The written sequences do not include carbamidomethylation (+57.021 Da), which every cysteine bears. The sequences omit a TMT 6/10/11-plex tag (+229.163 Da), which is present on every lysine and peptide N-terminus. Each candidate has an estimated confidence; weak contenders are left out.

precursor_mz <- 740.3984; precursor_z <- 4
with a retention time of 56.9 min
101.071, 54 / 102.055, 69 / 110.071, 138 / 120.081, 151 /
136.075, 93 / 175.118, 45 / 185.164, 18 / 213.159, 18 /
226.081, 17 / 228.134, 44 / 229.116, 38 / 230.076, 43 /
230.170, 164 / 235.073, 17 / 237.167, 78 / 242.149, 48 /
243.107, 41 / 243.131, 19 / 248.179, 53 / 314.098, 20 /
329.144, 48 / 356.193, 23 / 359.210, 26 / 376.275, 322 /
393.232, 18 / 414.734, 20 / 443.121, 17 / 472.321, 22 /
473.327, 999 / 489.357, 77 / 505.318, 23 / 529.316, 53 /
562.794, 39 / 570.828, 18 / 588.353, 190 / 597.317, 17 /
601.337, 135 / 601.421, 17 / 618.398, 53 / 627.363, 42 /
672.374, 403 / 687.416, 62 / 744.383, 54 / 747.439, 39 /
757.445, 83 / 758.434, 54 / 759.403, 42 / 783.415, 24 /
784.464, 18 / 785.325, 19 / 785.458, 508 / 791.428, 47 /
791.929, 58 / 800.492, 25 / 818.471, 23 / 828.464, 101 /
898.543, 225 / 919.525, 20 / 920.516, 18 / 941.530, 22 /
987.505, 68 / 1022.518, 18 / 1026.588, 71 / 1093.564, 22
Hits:
#1 ELEALIQNLDNVVEDSM(ox)LVDPK (0.90)
PTMs: oxidation on M17
Elemental formula: C123[13C]8H218N28[15N]2O44S
Precursor error: -0.9 ppm
Intensity explained: 68%
Cleavages seen: 10 of 21
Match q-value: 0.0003
Protein: Vigilin (HDLBP, Q00341)
Species: Homo sapiens
Neutral mass: 2957.564 Da
Residues the ladder does not order: L2-E3, N8-L18
What each peak is: 101.071 (immonium Q) | 102.055 (immonium E) | 185.164 (internal LV-CO) | 213.159 (internal LV) | 228.134 (internal NL) | 229.116 (internal LD) | 230.076 (internal DN) | 230.170 (cleaved tag) | 235.073 (internal SM(ox)) | 237.167 (y2++) | 242.149 (internal IQ) | 243.107 (internal QN) | 243.131 (internal LE) | 329.144 (internal DNV) | 356.193 (internal IQN) | 359.210 (b1) | 376.275 (y1) | 473.327 (y2) | 588.353 (y3) | 601.337 (b3) | 672.374 (b4) | 687.416 (y4) | 785.458 (b5) | 898.543 (b6) | 1026.588 (b7)

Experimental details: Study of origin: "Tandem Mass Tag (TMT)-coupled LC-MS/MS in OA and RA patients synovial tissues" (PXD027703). Species: Homo sapiens. Recorded for this sample: run type: fraction series; material: synovial tissue; mixed groups: rheumatoid arthritis pools and osteoarthritis pools; extract: high pH reversed-phase peptide fraction. The sample was digested using trypsin. MS instrument: Q Exactive | fragmentation: HCD.